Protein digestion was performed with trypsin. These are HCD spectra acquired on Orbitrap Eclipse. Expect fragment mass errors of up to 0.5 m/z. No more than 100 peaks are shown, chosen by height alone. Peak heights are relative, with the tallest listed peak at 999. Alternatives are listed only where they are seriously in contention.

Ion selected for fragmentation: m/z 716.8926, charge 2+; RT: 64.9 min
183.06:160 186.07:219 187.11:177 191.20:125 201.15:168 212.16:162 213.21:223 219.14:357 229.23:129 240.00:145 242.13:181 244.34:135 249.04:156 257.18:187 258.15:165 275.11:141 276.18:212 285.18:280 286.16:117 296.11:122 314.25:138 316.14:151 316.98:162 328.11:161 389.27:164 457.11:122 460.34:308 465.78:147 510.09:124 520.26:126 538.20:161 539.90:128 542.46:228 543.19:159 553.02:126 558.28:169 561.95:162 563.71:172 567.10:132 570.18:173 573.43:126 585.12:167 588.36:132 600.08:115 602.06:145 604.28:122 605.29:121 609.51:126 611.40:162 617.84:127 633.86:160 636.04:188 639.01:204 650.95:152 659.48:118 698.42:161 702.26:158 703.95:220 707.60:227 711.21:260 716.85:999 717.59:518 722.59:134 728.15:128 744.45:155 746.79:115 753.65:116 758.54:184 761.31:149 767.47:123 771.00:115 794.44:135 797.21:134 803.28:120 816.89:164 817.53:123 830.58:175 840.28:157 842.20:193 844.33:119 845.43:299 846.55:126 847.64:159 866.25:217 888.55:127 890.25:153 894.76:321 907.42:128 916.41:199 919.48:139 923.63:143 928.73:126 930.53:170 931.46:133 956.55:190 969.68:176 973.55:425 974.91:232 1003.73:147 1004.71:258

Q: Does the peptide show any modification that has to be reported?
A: Nope.

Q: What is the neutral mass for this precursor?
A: Computed: 1431.771 Da. Method: (m/z − 1.00728) × 2.

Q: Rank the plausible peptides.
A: AFLQQSGLQALEK
How sure: 0.99

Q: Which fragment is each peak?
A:
ion	m/z
a2	191.20
b2-H2O	201.15
b2	219.14
y2	276.18
b3-H2O	314.25
y3	389.27
y4	460.34
b5 or y5	588.36
y7	758.54
b8 or y8	845.43
b9-NH3 or y9-NH3	956.55
y9 or b9	973.55

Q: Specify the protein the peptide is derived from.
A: Transmembrane and coiled-coil domain-containing protein 6 (Tmco6, Q8BQX5), residues 460 to 472.

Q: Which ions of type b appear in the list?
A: b2.